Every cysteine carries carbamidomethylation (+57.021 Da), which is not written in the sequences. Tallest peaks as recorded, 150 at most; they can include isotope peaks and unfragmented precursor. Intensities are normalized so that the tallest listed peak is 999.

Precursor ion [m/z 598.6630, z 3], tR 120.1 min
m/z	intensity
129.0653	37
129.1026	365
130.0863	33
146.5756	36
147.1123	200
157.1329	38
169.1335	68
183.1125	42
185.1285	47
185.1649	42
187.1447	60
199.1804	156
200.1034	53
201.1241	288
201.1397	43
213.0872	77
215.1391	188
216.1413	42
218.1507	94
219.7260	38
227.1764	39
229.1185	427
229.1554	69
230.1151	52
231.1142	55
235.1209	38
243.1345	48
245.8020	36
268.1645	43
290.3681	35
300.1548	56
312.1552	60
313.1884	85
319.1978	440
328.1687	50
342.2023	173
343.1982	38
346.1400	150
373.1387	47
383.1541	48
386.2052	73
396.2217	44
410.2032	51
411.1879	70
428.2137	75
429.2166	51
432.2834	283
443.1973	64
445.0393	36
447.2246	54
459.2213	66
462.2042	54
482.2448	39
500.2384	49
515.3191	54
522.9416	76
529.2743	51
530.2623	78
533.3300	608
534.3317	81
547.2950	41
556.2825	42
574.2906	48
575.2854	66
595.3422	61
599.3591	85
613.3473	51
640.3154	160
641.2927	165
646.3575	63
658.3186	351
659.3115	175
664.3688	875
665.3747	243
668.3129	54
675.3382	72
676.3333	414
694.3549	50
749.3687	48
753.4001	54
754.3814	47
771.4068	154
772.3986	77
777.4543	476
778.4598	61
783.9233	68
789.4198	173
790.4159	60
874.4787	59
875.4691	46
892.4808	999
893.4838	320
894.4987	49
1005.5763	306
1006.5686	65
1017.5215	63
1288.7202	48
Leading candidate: QAIDFTLLDLMTLTAK, probability 99%
Formula: C81H136N18O25S
Calculated mass: 1792.9645 Da
Error: +1.5 ppm
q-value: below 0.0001
Protein match: PEP-dependent dihydroxyacetone kinase, phosphoryl donor subunit DhaM (dhaM, P37349)
Species: Escherichia coli
Fragment assignments: 129.1026 y1-H2O+ | 130.0863 y1-NH3+ | 147.1123 y1+ | 157.1329 internal AI-CO | 185.1285 internal AI | 187.1447 internal TL-CO | 199.1804 internal LL-CO | 200.1034 b2+ | 201.1241 y2-NH3+ | 215.1391 internal TL | 216.1413 internal TL 13C | 218.1507 y2+ | 227.1764 internal LL | 229.1185 internal ID | 300.1548 internal AID | 313.1884 b3+ | 319.1978 y3+ | 342.2023 internal LLD | 410.2032 b4-H2O+ | 411.1879 b4-NH3+ | 428.2137 b4+ | 432.2834 y4+ | 447.2246 internal AIDF | 515.3191 y5-H2O+ | 533.3300 y5+ | 534.3317 y5+ 13C | 575.2854 b5+ | 646.3575 y6-H2O+ | 658.3186 b6-H2O+ | 659.3115 b6-NH3+ | 664.3688 y6+ | 665.3747 y6+ 13C | 676.3333 b6+ | 771.4068 b7-H2O+ | 772.3986 b7-NH3+ | 777.4543 y7+ | 778.4598 y7+ 13C | 789.4198 b7+ | 790.4159 b7+ 13C | 874.4787 y8-H2O+ | 875.4691 y8-NH3+ | 892.4808 y8+ | 893.4838 y8+ 13C | 1005.5763 y9+ | 1017.5215 b9+

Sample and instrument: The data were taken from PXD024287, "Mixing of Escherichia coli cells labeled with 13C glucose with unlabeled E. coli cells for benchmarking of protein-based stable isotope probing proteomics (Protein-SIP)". The biological source of the sample is Escherichia coli. Sample details: strain: K-12; material: cell pellet; medium: M9 minimal medium with glucose. Digestion of the proteins employed trypsin. Fragmentation by HCD; spectra measured on Q Exactive Plus.